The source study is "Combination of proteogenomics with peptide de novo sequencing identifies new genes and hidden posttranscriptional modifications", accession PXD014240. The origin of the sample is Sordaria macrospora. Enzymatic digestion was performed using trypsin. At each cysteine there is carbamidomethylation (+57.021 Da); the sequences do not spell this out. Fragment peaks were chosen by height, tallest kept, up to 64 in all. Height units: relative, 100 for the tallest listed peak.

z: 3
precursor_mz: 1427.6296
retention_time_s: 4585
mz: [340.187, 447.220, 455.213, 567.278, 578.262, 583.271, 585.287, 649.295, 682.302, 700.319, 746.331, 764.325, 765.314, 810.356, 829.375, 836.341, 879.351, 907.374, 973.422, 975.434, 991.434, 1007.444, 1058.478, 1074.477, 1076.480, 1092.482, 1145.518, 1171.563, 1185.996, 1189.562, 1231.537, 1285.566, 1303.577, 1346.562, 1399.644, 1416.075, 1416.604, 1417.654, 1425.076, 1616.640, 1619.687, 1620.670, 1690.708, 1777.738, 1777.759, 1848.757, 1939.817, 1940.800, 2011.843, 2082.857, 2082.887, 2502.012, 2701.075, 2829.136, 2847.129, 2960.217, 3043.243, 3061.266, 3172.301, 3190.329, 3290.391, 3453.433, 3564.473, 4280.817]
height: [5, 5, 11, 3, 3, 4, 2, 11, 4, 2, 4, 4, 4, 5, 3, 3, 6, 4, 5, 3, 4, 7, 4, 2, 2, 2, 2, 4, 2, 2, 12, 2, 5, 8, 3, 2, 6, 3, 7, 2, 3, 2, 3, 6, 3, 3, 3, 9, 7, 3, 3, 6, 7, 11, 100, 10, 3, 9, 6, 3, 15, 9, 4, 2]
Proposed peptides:
  SGTPELDQYTQTIPTFMCQAAYSACIDSHKDDAMGQDK, confident
Precursor error: +5.3 ppm; Explained intensity: 81%; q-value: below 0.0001; From protein: DUF7707 domain-containing protein (SMACR_04937, A0A8S8ZJC3); Position in protein: 77-114; Measured neutral mass: 4279.867 Da; Order not shown by the fragments: S1-L6, P14-F16, C18-Q19, C25-I26, S28-H29, G35-K38
Fragment ions: 447.220: y4 | 578.262: y5 | 649.295: y6 | 764.325: y7 | 879.351: y8 | 1007.444: y9 | 1231.537: y11 | 1346.562: y12 | 1619.687: y14 | 810.356: y14++ | 1690.708: y15 | 1777.738: y16 | 1940.800: y17 | 2011.843: y18 | 2082.887: y19 | 1185.996: y21++ | 2502.012: y22 | 2847.129: y25 | 2960.217: y26 | 3061.266: y27 | 3290.391: y29 | 3453.433: y30 | 1848.757: y32++ | 585.287: b6 | 700.319: b7 | 991.434: b9 | 1092.482: b10 | 2829.136: y25-H2O | 3172.301: y28-NH3 | 3564.473: y31-NH3 | 567.278: b6-H2O | 682.302: b7-H2O | 973.422: b9-H2O | 1074.477: b10-H2O | 1303.577: b12-H2O | 1417.654: b13-NH3 | 4280.817: prec | 340.187: internal-PEL | 455.213: internal-PELD | 583.271: internal-PELDQ | 746.331: internal-PELDQY